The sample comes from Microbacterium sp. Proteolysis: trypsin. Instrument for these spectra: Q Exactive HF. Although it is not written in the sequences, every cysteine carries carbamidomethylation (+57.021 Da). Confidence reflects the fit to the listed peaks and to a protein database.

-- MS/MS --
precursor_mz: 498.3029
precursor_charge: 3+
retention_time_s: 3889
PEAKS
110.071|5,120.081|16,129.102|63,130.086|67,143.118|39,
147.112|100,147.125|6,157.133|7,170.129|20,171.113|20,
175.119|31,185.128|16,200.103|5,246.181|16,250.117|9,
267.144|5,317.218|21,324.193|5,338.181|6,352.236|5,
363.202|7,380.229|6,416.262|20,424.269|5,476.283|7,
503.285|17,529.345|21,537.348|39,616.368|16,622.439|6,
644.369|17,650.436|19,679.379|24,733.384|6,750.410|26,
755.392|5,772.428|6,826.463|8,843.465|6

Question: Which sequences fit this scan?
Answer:
- RPVALIAQDLGLAR, almost certain, 99%

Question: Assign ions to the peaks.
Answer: y1 = 175.119, y4 = 416.262, y5 = 529.345, y6 = 644.369, y7 = 772.428, y8 = 843.465, b4 = 424.269, b5 = 537.348, b6 = 650.436, y7-NH3 = 755.392, b7-H2O^2 = 352.236, a6 = 622.439